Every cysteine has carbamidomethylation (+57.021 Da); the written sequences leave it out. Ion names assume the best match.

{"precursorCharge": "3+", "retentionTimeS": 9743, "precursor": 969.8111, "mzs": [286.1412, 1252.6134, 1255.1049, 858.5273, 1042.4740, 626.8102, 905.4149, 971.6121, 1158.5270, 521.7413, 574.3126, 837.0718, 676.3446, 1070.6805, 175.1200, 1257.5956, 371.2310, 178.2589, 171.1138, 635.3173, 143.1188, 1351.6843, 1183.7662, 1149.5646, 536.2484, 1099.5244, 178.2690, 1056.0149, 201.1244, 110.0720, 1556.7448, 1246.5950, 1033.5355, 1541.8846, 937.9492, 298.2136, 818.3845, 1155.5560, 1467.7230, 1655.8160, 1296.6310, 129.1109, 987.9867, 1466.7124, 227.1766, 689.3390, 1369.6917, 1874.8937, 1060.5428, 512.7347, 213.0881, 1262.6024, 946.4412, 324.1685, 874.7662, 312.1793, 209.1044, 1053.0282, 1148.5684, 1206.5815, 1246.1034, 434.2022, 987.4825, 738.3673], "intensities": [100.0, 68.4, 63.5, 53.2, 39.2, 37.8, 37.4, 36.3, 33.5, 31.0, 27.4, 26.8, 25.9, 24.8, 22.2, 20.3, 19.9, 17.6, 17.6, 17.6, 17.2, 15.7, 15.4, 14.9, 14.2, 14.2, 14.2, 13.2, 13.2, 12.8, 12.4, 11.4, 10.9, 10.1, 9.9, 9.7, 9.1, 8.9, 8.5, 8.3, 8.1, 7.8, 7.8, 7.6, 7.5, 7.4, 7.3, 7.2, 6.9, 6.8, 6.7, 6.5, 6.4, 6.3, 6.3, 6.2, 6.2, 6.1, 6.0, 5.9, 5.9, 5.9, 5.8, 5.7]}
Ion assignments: 110.0720 Imm-H; 143.1188 a2; 171.1138 b2; 175.1200 y1; 213.0881 PD internal; 286.1412 b3; 312.1793 y2; 324.1685 VSH internal; 512.7347 y8-18^2+; 521.7413 y8^2+; 536.2484 PDVSH internal; 574.3126 y4; 626.8102 y10^2+; 635.3173 PDVSHV internal; 676.3446 y11^2+; 689.3390 y5; 818.3845 y6; 874.7662 y22^3+; 905.4149 y7; 937.9492 y15^2+; 987.4825 y16^2+; 987.9867 y16^2+ iso1; 1033.5355 b10; 1042.4740 y8; 1056.0149 y17^2+; 1099.5244 y18^2+; 1155.5560 y9; 1206.5815 y20^2+; 1246.1034 y21-18^2+; 1246.5950 y21-17^2+; 1252.6134 y10; 1255.1049 y21^2+; 1351.6843 y11; 1466.7124 y12; 1467.7230 y12 iso1; 1556.7448 b14; 1655.8160 b15; 1874.8937 y15
Plausible peptides:
- GLDIPDVSHVFNFDVPIHSEDYVHR - near certain
Monoisotopic mass: 2906.3988 Da
Backbone bonds with an ion: 19 of 24
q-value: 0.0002
Protein: DEAD-box ATP-dependent RNA helicase RhpA (rhlE1, Q2K7Z1)
Position in protein: 331-355
Species: Rhizobium etli
Measured neutral mass: 2906.411 Da
Residues whose order the peaks leave open: G1-L2, D6-V7, F11-F13, Y22-V23

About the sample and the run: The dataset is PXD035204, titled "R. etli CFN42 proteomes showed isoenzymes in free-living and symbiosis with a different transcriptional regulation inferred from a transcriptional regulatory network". Biological source: Rhizobium etli CFN 42. Experimental condition: strain: CFN42; material: bacteroids from root nodules; setting: symbiosis with Phaseolus vulgaris; time: 18 days post-inoculation. Enzyme used for proteolysis: trypsin. Instrument: LTQ; fragmentation: HCD.